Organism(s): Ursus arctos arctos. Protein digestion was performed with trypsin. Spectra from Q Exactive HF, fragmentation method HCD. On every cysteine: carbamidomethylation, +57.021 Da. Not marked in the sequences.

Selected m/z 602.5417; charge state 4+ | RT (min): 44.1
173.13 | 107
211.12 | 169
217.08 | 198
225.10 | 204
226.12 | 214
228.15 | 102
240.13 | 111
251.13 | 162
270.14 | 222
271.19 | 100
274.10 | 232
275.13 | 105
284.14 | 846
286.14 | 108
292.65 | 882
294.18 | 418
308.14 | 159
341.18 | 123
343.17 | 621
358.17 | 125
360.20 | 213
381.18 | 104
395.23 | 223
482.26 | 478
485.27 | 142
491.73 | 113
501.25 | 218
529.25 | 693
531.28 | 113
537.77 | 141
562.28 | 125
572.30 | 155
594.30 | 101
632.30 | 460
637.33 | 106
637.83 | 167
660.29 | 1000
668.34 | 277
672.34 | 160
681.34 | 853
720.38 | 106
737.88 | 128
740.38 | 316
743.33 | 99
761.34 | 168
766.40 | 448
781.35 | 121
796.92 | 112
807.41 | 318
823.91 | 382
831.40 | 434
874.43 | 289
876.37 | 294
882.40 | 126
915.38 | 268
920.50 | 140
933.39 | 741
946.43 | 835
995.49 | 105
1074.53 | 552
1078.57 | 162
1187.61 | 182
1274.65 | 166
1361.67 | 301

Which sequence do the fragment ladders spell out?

Precursor m/z = 602.5417, charge = 4+, neutral mass = 2406.138 Da.

We read the y series from the C-terminus, starting from water plus a proton (19.018):
y2 294.18: +275.16 = tentatively F + K, order unknown
y3 395.23: +101.05 = T
y4 482.26: +87.03 = S
y5 668.34: +186.08 = W
y6 831.40: +163.06 = Y
y7 946.43: +115.03 = D
y8 1074.53: +128.10 = K
y9 1187.61: +113.08 = L/I
y10 1274.65: +87.04 = S
y11 1361.67: +87.02 = S
What is left from the last y ion to MH+: 1045.47 = a stretch of undetermined residues

Reading from the N-terminal end, the b series starts at a proton (1.007):
b2 228.15: +227.14 = tentatively A + R, or L/I + N, or Q + V, order unknown
b3 343.17: +115.02 = D
b4 529.25: +186.08 = W
b5 660.29: +131.04 = M
b6 761.34: +101.05 = T
b7 876.37: +115.03 = D
b8 933.39: +57.02 = G

Between the cleavages of b 933.39 and y 1361.67, by the precursor mass: 113.09 = L/I

So far the sequence reads {227.14}DWMTDGLSSLKDYWST{275.16}, with masses in place of the unread parts. L stands for leucine or isoleucine, which have the same mass.

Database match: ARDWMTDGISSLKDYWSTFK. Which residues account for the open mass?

AR accounts for the 227.14 gap (calc. 227.138).
FK accounts for the 275.16 gap (calc. 275.163).
The whole peptide comes to 2406.131 Da, against 2406.138 measured.

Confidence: very high, 99%
Assigned peaks: 211.12 -> b2-NH3+, 217.08 -> internal-TD, 228.15 -> b2+, 274.10 -> internal-TDG, 286.14 -> internal-DGI, 294.18 -> y2+, 343.17 -> b3+, 381.18 -> b6++, 395.23 -> y3+, 482.26 -> y4+, 529.25 -> b4+, 537.77 -> y8++, 594.30 -> y9++, 632.30 -> a5+, 637.83 -> y10++, 660.29 -> b5+, 668.34 -> y5+, 672.34 -> y11-H2O++, 681.34 -> y11++, 737.88 -> y12++, 743.33 -> b6-H2O+, 761.34 -> b6+, 766.40 -> y13++, 823.91 -> y14++, 831.40 -> y6+, 874.43 -> y15++, 876.37 -> b7+, 915.38 -> b8-H2O+, 933.39 -> b8+, 946.43 -> y7+, 1074.53 -> y8+, 1187.61 -> y9+, 1274.65 -> y10+, 1361.67 -> y11+